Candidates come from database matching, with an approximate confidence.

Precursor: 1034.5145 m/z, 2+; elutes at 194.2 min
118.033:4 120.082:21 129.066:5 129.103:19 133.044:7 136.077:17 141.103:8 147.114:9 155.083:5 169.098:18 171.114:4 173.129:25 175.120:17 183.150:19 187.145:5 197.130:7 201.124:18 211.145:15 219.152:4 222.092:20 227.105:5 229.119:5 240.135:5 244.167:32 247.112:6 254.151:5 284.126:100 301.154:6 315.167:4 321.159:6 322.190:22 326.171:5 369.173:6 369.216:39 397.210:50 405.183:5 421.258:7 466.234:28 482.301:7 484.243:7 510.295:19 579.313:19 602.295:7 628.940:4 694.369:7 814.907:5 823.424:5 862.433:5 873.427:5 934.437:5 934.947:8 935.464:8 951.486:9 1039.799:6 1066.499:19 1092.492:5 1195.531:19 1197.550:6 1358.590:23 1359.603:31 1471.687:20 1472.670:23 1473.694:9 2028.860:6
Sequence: SLPADILYEDQQ[Deamidated]C[Carbamidomethyl]LVFR - 90%; SLPADILYEDQ[Deamidated]QC[Carbamidomethyl]LVFR - 5%
Same sequence; the site is what is uncertain.
PTMs: deamidation on Q12 and carbamidomethylation on C13
Chemical formula: C92H142N22O30S
Monoisotopic mass: 2066.9983 Da
Precursor mass error: +7.8 ppm
Bond coverage: 13 of 16
Species: Homo sapiens
Assignments for the leading candidate: {"F immonium": 120.082, "C(cam) immonium": 133.044, "Y immonium": 136.077, "a2": 173.129, "y1": 175.120, "b2": 201.124, "internal PAD": 284.126, "y2": 322.190, "b4": 369.216, "internal LPAD": 397.210, "y3": 421.258, "b5-18": 466.234, "b5": 484.243, "internal PADIL": 510.295, "b6-18": 579.313, "y5": 694.369, "y6": 823.424, "y15^2": 934.437, "y15^2 iso1": 934.947, "y7": 951.486, "y8": 1066.499, "y9": 1195.531, "y10": 1358.590, "y10 iso1": 1359.603, "y11": 1471.687}

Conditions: Sample organism: Homo sapiens. Experimental condition: method: Q Exactive, LC-MS/MS. For digestion, trypsin was used. Method used for fragmentation: HCD.